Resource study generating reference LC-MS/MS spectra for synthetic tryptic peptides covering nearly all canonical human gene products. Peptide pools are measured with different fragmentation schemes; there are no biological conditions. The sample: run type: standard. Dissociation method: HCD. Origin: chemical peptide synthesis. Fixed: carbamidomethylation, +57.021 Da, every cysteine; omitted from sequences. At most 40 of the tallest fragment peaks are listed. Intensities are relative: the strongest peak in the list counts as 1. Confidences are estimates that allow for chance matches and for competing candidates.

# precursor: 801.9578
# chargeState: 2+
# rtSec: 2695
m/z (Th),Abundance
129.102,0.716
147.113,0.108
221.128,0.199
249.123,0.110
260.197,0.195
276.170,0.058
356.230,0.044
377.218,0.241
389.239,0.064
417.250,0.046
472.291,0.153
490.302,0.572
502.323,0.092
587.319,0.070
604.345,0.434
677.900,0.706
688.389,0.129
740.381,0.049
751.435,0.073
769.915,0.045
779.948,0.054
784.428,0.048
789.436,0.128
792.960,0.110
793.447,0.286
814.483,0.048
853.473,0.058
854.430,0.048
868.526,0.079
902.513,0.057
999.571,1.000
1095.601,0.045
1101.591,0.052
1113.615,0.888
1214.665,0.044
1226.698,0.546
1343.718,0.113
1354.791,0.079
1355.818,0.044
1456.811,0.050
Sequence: TFKINPLTGEIELK
Probability correct: 0.99
Modified residues: none
Elemental formula: C74H123N17O22
Calculated monoisotopic mass: 1601.9029 Da
Share of listed intensity explained: 93%
Backbone bonds with an ion: 12 of 13
Residues whose order the peaks leave open: G9-E10
Annotated peaks: y1-H2O = 129.102 | y1 = 147.113 | a2 = 221.128 | b2 = 249.123 | y2 = 260.197 | FK internal = 276.170 | KIN internal = 356.230 | b3 = 377.218 | y3 = 389.239 | b4-H2O = 472.291 | b4 = 490.302 | y4 = 502.323 | b5-NH3 = 587.319 | b5 = 604.345 | y12^2+ = 677.900 | y6 = 688.389 | y13^2+ = 751.435 | y7 = 789.436 | p-H2O^2+ = 792.960 | p-NH3^2+ = 793.447 | b7 = 814.483 | y8 = 902.513 | y9 = 999.571 | y10-H2O = 1095.601 | b10 = 1101.591 | y10 = 1113.615 | y11 = 1226.698 | b12 = 1343.718 | y12 = 1354.791 | b13 = 1456.811